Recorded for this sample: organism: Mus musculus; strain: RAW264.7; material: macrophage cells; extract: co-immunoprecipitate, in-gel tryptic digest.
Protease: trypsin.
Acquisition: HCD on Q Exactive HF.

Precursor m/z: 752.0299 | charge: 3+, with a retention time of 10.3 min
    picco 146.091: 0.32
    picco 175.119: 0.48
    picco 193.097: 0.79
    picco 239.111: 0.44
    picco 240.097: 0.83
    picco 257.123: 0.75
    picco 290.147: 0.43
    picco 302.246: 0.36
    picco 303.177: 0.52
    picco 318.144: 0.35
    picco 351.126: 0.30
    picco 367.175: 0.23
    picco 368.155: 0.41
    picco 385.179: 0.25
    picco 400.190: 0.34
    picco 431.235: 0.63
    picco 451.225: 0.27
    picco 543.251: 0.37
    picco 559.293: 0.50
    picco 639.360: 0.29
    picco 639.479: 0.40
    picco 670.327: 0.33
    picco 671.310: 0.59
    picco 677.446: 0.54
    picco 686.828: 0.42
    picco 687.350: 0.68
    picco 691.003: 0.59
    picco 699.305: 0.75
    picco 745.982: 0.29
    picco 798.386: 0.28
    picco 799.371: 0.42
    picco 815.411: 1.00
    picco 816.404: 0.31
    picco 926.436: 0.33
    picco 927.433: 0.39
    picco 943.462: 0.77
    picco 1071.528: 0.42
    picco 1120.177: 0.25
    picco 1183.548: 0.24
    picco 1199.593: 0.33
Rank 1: (+57.02)-YPPQQQQQQQQQQQQQR (65%); another sequence or form (35%)
Neutral mass: 2253.068 Da
Peaks accounted for:
    picco 146.091: 0.32 [n/a]
    picco 175.119: 0.48 [y(1)]
    picco 193.097: 0.79 [a(1)]
    picco 239.111: 0.44 [n/a]
    picco 240.097: 0.83 [n/a]
    picco 257.123: 0.75 [int QQ]
    picco 290.147: 0.43 [a(2)]
    picco 302.246: 0.36 [n/a]
    picco 303.177: 0.52 [y(2)]
    picco 318.144: 0.35 [b(2)]
    picco 351.126: 0.30 [n/a]
    picco 367.175: 0.23 [n/a]
    picco 368.155: 0.41 [n/a]
    picco 385.179: 0.25 [int QQQ]
    picco 400.190: 0.34 [n/a]
    picco 431.235: 0.63 [y(3)]
    picco 451.225: 0.27 [int PPQQ]
    picco 543.251: 0.37 [b(4)]
    picco 559.293: 0.50 [y(4)]
    picco 639.360: 0.29 [n/a]
    picco 639.479: 0.40 [n/a]
    picco 670.327: 0.33 [y(5)-NH3]
    picco 671.310: 0.59 [b(5)]
    picco 677.446: 0.54 [n/a]
    picco 686.828: 0.42 [n/a]
    picco 687.350: 0.68 [y(5)]
    picco 691.003: 0.59 [n/a]
    picco 699.305: 0.75 [n/a]
    picco 745.982: 0.29 [n/a]
    picco 798.386: 0.28 [y(6)-NH3]
    picco 799.371: 0.42 [b(6)]
    picco 815.411: 1.00 [y(6)]
    picco 816.404: 0.31 [y(6) iso1]
    picco 926.436: 0.33 [y(7)-NH3]
    picco 927.433: 0.39 [b(7)]
    picco 943.462: 0.77 [y(7)]
    picco 1071.528: 0.42 [y(8)]
    picco 1120.177: 0.25 [n/a]
    picco 1183.548: 0.24 [b(9)]
    picco 1199.593: 0.33 [y(9)]